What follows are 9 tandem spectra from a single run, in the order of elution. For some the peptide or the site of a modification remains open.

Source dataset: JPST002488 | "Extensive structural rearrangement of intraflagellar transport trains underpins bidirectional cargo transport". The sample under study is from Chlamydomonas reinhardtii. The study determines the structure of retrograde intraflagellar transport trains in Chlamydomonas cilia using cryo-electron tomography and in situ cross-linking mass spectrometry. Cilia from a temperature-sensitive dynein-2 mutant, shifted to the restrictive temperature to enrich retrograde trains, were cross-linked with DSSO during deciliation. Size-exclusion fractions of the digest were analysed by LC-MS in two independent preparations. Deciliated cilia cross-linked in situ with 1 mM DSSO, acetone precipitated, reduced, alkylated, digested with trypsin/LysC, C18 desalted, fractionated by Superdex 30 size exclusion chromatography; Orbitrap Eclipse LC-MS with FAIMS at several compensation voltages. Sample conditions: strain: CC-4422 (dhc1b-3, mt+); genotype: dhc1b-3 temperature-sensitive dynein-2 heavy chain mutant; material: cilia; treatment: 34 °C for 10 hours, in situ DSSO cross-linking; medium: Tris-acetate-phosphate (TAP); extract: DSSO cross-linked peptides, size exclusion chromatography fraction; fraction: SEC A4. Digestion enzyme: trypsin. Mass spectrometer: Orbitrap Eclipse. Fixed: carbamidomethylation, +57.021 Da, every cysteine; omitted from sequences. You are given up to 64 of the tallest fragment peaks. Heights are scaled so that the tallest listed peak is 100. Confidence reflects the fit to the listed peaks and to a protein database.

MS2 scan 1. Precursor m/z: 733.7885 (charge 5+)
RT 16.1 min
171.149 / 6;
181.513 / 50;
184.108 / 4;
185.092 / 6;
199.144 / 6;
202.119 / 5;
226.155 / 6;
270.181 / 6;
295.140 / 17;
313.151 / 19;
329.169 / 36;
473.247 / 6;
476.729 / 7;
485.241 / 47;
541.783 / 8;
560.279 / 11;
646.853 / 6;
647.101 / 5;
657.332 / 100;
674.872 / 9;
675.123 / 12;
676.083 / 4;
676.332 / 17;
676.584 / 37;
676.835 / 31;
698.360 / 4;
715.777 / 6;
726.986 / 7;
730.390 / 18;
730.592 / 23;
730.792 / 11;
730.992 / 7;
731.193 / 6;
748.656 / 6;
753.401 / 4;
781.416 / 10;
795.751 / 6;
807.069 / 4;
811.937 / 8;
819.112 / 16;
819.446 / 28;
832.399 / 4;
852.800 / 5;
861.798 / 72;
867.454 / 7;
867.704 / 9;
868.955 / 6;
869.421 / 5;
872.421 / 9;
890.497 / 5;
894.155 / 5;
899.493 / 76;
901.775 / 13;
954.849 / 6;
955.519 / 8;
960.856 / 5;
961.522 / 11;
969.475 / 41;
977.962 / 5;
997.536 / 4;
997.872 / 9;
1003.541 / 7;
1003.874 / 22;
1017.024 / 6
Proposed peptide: VVAVAPKPPPSAGHGAADGGPSRPPALQLPSQPSGGPSR (90%)
Molecular formula: C160H258N50O49; Backbone bonds with an ion: 13 of 38
Peaks accounted for: y(5)+ = 473.247, y(6)+ +S = 560.279, y(7)+ +P = 657.332, y(7)++ = 329.169, y(9)+ +SQ = 872.421, y(10)+ +P = 969.475, y(10)++ = 485.241, y(11)++ +L = 541.783, b(2)+ +VV = 199.144, b(3)+ +A = 270.181, b(18)++ = 811.937, b(20)++ +GG = 868.955, b(26)+++ = 781.416, b(27)+++ +L = 819.112, b(28)+++ +Q = 861.798, b(29)+++ +L = 899.493, b(31)+++ +PS = 960.856, b(32)+++ +Q = 1003.541, y(10)-NH3++ = 476.729, b(15)-NH3++ = 674.872, a(2)+ = 171.149, prec-NH3^5 = 730.390, PS internal = 185.092, PK internal = 226.155, PSQ-H2O internal = 295.140, PSQ internal = 313.151, prec-NH3^5 isotope = 730.592, prec-NH3^5 2nd isotope = 730.792, prec-NH3^5 3rd isotope = 730.992, b(27)+++ isotope = 819.446, b(32)+++ isotope = 1003.874

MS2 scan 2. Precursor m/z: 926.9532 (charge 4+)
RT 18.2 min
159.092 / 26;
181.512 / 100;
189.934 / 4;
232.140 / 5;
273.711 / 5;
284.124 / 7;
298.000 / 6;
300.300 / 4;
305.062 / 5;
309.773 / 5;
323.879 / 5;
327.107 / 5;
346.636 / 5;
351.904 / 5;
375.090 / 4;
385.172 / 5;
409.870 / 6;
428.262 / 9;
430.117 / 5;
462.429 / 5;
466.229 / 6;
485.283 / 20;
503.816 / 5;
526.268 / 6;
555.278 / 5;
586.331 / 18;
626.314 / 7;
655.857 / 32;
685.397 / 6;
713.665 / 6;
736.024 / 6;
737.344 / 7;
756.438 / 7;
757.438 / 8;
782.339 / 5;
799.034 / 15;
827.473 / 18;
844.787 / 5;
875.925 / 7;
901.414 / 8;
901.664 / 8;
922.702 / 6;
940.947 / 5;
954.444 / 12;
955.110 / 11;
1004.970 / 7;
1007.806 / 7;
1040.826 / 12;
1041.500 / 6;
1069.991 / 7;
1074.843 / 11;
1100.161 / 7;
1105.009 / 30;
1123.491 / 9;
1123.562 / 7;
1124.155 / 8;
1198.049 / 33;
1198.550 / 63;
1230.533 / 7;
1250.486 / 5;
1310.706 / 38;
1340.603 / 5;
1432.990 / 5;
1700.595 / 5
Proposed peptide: RGPAAGEAGAAAAAGAKGEGEEEEAWPGETVAAVTGPVGR (90%)
Molecular formula: C156H246N48O57; Backbone bonds with an ion: 12 of 39
Peaks accounted for: y(2)+ +GR = 232.140, y(4)+ +PV = 428.262, y(5)+ +G = 485.283, y(6)+ +T = 586.331, y(7)+ +V = 685.397, y(8)+ +A = 756.438, y(9)+ +A = 827.473, y(14)+ = 1310.706, y(14)++ = 655.857, b(13)++ = 526.268, b(21)++ = 875.925, b(23)++ +EE = 1004.970, b(25)++ +EA = 1105.009, b(26)++ +W = 1198.049, b(26)+++ = 799.034, prec-NH3++++ = 922.702, PGE internal = 284.124, PGET internal = 385.172, PGETVA internal = 555.278, Imm-W = 159.092, b(26)++ isotope = 1198.550

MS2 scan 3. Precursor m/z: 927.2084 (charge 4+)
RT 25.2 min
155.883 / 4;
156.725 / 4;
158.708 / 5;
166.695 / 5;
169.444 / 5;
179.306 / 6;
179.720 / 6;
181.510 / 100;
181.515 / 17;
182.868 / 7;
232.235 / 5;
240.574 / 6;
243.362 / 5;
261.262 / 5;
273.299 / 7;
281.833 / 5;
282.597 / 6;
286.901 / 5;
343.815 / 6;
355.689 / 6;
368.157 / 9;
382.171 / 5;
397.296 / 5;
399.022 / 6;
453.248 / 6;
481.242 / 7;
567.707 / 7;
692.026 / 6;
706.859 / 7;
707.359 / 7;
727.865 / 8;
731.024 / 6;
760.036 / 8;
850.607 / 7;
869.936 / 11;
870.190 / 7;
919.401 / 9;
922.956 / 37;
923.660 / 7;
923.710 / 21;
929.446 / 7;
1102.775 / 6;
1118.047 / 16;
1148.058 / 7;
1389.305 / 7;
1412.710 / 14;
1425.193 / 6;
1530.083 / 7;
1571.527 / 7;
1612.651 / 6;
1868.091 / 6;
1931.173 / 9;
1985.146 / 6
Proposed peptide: ETHITLNIPGCHVPWASAHTAPSEGGVYQYSVVK (60%)
Peaks accounted for: y(13)+ = 1412.710, y(13)++ = 706.859, b(3)+ +ETH = 368.157, b(4)+ +I = 481.242, b(8)-NH3++ = 453.248, b(13)-H2O++ = 727.865, b(15)-NH3++ = 869.936, prec-NH3++++ = 922.956, y(13)++ isotope = 707.359

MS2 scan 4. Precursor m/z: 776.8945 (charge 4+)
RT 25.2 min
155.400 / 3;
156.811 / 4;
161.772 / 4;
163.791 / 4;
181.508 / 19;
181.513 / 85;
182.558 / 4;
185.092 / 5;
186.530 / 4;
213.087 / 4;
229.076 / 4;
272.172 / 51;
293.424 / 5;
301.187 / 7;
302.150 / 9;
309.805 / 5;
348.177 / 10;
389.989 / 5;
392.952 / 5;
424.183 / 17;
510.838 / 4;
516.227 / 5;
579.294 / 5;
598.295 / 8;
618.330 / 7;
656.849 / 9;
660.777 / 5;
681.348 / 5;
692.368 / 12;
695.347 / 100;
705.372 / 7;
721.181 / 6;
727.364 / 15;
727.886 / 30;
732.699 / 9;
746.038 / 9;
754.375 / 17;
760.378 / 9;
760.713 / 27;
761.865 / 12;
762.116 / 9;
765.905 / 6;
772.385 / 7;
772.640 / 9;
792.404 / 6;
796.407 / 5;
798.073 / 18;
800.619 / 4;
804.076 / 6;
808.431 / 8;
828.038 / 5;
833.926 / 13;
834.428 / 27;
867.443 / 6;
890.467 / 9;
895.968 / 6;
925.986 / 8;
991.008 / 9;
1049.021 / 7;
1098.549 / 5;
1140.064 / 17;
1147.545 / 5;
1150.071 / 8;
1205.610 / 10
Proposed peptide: GPDHRPHLVVGFAAPDIAEDTTLPGPGDPR (90%)
Molecular formula: C137H210N40O43; Backbone bonds with an ion: 11 of 29
Peaks accounted for: y(2)+ +PR = 272.172, y(6)+ = 598.295, y(7)+ +P = 695.347, y(7)++ = 348.177, y(8)+ +L = 808.431, b(12)++ = 656.849, b(13)++ +A = 692.368, b(14)++ +A = 727.886, b(16)++ +PD = 833.926, b(17)++ +I = 890.467, b(18)++ +A = 925.986, b(21)++ +EDT = 1098.549, b(21)+++ = 732.699, b(23)++ +TL = 1205.610, b(23)+++ = 804.076, b(22)-H2O++ = 1140.064, prec-H2O++++ = 772.385, prec-NH3++++ = 772.640, PD-CO internal = 185.092, PD internal = 213.087, PGPGD internal = 424.183

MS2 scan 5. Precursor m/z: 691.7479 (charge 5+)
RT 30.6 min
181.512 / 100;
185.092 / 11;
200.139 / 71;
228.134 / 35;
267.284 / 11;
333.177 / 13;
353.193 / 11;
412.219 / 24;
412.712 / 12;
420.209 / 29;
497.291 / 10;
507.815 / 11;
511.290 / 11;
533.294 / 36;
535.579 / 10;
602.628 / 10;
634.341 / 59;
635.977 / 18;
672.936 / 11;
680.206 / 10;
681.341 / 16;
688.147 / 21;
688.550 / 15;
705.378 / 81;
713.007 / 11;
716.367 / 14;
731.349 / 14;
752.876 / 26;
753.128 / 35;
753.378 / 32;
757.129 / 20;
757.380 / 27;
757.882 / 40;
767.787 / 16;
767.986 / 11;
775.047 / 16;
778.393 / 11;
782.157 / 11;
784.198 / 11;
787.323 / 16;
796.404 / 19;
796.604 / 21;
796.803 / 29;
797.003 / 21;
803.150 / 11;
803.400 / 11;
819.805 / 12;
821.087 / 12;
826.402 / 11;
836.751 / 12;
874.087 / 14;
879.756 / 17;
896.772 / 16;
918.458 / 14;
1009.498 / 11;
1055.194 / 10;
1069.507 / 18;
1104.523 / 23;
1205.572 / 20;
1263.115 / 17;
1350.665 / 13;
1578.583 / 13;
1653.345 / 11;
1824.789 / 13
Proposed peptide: NLTTPQLYEM(ox)ALAHEPGTHITSSGALATLSGEK (60%)
Peaks accounted for: y(3)+ +GEK = 333.177, y(4)+ +S = 420.209, y(5)+ +L = 533.294, y(6)+ +T = 634.341, y(7)+ +A = 705.378, y(7)++ = 353.193, b(2)+ +NL = 228.134, b(25)+++ = 879.756, b(4)-H2O+ = 412.219, a(2)+ = 200.139, prec-H2O^5 = 688.147

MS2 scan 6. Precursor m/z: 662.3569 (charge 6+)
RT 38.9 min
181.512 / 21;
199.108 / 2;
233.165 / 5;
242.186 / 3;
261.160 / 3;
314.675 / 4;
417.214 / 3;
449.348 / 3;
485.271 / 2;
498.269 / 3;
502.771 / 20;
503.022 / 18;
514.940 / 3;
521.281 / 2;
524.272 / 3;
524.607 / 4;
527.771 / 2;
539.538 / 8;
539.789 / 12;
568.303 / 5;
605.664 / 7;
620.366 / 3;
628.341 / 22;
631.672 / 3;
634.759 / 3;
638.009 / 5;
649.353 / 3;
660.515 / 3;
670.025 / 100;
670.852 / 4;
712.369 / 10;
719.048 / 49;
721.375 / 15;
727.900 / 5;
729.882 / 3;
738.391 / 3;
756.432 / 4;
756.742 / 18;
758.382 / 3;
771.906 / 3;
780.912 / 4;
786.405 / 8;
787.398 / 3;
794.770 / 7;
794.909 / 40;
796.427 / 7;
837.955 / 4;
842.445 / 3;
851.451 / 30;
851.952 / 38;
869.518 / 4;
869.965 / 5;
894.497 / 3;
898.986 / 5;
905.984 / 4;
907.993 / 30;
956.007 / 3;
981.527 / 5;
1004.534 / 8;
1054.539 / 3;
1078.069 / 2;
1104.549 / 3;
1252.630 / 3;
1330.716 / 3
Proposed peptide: GGIKEPTFRPEAGTFLLFPTAFHTDQQLLKPGVAER (90%)
Molecular formula: C183H282N48O51; Backbone bonds with an ion: 14 of 35
Peaks accounted for: y(6)+ = 628.341, y(6)++ = 314.675, y(7)+ +K = 756.432, y(8)+ +L = 869.518, y(13)++ = 727.900, y(14)++ +H = 796.427, y(15)++ +F = 869.965, y(17)++ +TA = 956.007, y(18)++ +P = 1004.534, y(18)+++ = 670.025, y(19)++ +F = 1078.069, y(19)+++ = 719.048, y(20)+++ +L = 756.742, b(5)+ = 485.271, b(13)++ = 670.852, b(14)++ +T = 721.375, b(15)++ +F = 794.909, b(16)++ +L = 851.451, b(17)++ +L = 907.993, b(17)+++ = 605.664, b(18)++ +F = 981.527, b(14)-H2O++ = 712.369, b(16)-H2O++ = 842.445, b(17)-H2O++ = 898.986, PT internal = 199.108, FL-CO internal = 233.165, IK internal = 242.186, FL internal = 261.160, FPTA internal = 417.214, b(16)++ isotope = 851.952

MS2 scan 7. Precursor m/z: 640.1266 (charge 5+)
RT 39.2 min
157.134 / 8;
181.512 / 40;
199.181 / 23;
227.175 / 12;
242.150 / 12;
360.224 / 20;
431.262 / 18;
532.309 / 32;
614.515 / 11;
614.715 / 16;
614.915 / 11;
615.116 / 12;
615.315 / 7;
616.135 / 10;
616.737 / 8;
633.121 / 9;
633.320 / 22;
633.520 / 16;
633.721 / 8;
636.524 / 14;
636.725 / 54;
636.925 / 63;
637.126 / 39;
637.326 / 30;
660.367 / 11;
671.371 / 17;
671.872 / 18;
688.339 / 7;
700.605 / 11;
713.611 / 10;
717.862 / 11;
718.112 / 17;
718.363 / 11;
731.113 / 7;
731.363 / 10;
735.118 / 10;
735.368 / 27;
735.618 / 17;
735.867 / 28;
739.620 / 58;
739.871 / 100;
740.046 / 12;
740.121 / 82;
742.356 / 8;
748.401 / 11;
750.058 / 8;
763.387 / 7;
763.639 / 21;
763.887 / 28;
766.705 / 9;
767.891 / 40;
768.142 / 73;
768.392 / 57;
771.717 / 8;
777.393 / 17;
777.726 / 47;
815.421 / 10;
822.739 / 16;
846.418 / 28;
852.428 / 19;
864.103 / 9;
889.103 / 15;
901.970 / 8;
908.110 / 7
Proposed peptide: GALSAAHDEVMTEAERLSRQLEAAQTAAAAK (60%)
Peaks accounted for: y(4)+ = 360.224, y(5)+ +A = 431.262, y(6)+ +T = 532.309, y(7)+ +Q = 660.367, y(29)^5 = 614.515, b(3)+ +GAL = 242.150, b(23)+++ = 822.739, b(24)+++ +A = 846.418, b(25)+++ +Q = 889.103, prec-H2O^5 = 636.524, prec-NH3^5 = 636.725, y(29)^5 isotope = 614.715, y(29)^5 2nd isotope = 614.915, y(29)^5 3rd isotope = 615.116, prec-NH3^5 isotope = 636.925, prec-NH3^5 2nd isotope = 637.126, prec-NH3^5 3rd isotope = 637.326

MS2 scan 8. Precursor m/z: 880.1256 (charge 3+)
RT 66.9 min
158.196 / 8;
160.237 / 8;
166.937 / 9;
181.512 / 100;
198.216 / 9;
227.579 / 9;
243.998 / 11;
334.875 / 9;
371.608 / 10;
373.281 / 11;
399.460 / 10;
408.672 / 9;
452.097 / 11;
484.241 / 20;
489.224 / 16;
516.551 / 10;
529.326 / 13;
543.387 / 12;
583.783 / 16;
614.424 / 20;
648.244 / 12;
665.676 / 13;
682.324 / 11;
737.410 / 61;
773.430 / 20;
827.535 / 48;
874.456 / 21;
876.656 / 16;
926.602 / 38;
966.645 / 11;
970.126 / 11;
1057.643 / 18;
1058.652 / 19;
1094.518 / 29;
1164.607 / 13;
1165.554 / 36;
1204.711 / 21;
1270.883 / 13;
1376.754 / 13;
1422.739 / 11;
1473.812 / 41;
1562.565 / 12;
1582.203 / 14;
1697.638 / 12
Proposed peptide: SKMSFTPESVAPDGFMVNVAAVLLK (90%)
Molecular formula: C119H192N28O35S2; Backbone bonds with an ion: 11 of 24
Peaks accounted for: y(3)+ +LLK = 373.281, y(5)+ +AV = 543.387, y(6)+ +A = 614.424, y(8)+ +NV = 827.535, y(9)+ +V = 926.602, y(10)+ +M = 1057.643, y(10)++ = 529.326, y(11)+ +F = 1204.711, y(13)+ +DG = 1376.754, y(14)+ +P = 1473.812, y(14)++ = 737.410, b(6)+ = 682.324, b(10)+ = 1094.518, b(11)+ +A = 1165.554, b(9)-H2O++ = 489.224, prec-NH3+++ = 874.456, PESVA internal = 484.241, y(10)+ isotope = 1058.652

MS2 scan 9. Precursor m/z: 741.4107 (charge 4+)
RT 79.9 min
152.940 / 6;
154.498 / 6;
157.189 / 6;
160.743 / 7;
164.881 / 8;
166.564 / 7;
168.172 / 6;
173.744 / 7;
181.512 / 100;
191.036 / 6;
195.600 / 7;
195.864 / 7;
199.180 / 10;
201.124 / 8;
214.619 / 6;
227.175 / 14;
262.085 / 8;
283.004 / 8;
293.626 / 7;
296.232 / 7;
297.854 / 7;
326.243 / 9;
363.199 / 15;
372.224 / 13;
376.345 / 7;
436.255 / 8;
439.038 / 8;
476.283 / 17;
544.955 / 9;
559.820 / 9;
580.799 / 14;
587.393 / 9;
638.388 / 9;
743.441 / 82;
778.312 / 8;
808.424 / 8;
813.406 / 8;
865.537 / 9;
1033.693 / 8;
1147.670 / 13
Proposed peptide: LLVSPQPLGELLSIELTCQQPGILSTR (90%)
Molecular formula: C131H224N34O41S; Backbone bonds with an ion: 9 of 26
Peaks accounted for: y(3)+ +STR = 363.199, y(4)+ +L = 476.283, y(7)+ +PGI = 743.441, y(7)++ = 372.224, y(8)++ +Q = 436.255, y(14)++ = 808.424, b(2)+ +LL = 227.175, b(3)+ +V = 326.243, b(6)+ +SPQ = 638.388, b(11)+ = 1147.670, a(2)+ = 199.180